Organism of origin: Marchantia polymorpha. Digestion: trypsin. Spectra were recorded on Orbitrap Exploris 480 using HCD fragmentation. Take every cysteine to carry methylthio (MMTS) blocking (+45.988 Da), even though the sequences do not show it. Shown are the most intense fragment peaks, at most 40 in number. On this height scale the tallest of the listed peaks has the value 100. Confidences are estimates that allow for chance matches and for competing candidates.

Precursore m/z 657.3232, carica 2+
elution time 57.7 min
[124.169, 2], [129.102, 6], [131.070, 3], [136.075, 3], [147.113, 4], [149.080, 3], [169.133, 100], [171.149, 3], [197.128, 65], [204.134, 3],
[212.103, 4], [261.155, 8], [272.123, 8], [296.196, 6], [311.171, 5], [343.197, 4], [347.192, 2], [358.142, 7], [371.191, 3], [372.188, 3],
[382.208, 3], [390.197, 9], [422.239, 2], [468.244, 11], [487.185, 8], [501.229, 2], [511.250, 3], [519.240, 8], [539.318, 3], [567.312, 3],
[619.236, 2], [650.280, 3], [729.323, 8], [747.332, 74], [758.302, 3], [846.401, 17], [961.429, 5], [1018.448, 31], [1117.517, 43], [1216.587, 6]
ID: PVVGDVPMEEGGK
Posterior probability: 0.99
Modifications: none
Chemical formula: C56H92N14O20S
Precursor error: -1.1 ppm
Share of listed intensity explained: 91%
Bonds covered: 12 of 12
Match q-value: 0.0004
Measured neutral mass: 1312.632 Da
Peak labels: 147.11 -> y1; 204.13 -> y2; 261.16 -> y3; 390.20 -> y4; 519.24 -> y5; 650.28 -> y6; 747.33 -> y7; 846.40 -> y8; 961.43 -> y9; 1018.45 -> y10; 1117.52 -> y11; 1216.59 -> y12; 197.13 -> b2; 296.20 -> b3; 468.24 -> b5; 567.31 -> b6; 129.10 -> y1-H2O; 372.19 -> y4-H2O; 501.23 -> y5-H2O; 729.32 -> y7-H2O; 169.13 -> a2; 539.32 -> a6; 272.12 -> internal VGD; 358.14 -> internal PME; 371.19 -> internal VVGD; 487.19 -> internal PMEE